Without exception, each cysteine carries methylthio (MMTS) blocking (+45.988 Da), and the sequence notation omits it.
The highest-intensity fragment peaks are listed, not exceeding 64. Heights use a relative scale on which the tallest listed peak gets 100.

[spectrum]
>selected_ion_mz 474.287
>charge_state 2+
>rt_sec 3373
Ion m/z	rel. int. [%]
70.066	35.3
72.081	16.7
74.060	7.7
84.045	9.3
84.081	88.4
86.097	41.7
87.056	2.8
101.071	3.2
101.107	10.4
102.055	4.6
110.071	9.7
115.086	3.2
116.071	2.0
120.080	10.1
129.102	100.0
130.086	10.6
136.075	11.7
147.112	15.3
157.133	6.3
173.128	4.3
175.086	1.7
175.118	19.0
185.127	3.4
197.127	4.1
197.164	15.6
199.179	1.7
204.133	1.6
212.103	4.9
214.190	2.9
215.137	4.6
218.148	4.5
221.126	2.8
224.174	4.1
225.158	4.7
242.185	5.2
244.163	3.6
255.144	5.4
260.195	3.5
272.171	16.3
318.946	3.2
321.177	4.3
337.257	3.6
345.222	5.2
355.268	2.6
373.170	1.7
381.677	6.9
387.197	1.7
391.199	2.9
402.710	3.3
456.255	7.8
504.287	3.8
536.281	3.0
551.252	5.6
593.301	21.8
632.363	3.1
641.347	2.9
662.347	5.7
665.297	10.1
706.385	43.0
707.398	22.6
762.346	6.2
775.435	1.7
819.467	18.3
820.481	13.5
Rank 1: KLLGYTPR
Estimated confidence: 0.99
Alternatives: none
PTMs: none | Chemical formula: C44H74N12O11 | Share of listed intensity explained: 49% | From protein: Sterol-4-alpha-carboxylate 3-dehydrogenase ERG26, decarboxylating (ERG26, P53199) | Order not shown by the fragments: Y5-T6
Peak annotations: 70.066 -> imm(P), 74.060 -> imm(T), 84.081 -> imm(K-NH3), 86.097 -> imm(L/I), 101.107 -> a1, 136.075 -> imm(Y), 175.118 -> y1, 214.190 -> a2, 224.174 -> b2-H2O, 225.158 -> b2-NH3, 242.185 -> b2, 255.144 -> y2-NH3, 272.171 -> y2, 337.257 -> b3-H2O, 355.268 -> b3, 536.281 -> y4, 593.301 -> y5, 706.385 -> y6, 819.467 -> y7

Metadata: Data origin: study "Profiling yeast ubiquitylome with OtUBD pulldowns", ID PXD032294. Sample origin: Saccharomyces cerevisiae. Cleaved with trypsin. Measured on Q Exactive.